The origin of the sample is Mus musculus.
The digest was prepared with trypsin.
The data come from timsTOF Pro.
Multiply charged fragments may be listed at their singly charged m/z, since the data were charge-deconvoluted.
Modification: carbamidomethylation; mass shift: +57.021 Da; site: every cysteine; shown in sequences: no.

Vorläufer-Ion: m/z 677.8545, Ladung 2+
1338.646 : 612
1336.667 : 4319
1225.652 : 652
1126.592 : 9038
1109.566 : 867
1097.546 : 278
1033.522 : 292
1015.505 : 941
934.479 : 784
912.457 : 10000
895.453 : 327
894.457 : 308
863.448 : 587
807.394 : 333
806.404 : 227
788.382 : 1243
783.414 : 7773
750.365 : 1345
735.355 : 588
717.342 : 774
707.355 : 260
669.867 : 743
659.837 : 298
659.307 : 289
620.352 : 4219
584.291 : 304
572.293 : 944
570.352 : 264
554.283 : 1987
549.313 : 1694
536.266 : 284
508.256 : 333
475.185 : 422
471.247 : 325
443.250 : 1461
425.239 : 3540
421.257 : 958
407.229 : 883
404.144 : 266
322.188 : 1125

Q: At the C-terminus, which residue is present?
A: R, that is, arginine.

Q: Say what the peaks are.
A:
m/z 322.188: y2
m/z 421.257: y3
m/z 549.313: y4
m/z 620.352: y5
m/z 783.414: y6
m/z 912.457: y7
m/z 1126.592: y8
m/z 1225.652: y9
m/z 443.250: b3
m/z 572.293: b4
m/z 735.355: b5
m/z 1033.522: b8
m/z 894.457: y7-H2O
m/z 1109.566: y8-NH3
m/z 425.239: b3-H2O
m/z 554.283: b4-H2O
m/z 717.342: b5-H2O
m/z 788.382: b6-H2O
m/z 1015.505: b8-H2O
m/z 508.256: b8-H2O^2+
m/z 895.453: y7-H2O 13C

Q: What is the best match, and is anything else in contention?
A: EVK(hib)EYAQVFR 0.90

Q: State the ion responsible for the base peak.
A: The identity of the m/z 912.457 peak is y7: the last 7 residues (EYAQVFR), charge 1+.

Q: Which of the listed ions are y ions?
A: y2, y3, y4, y5, y6, y7, y8 and y9.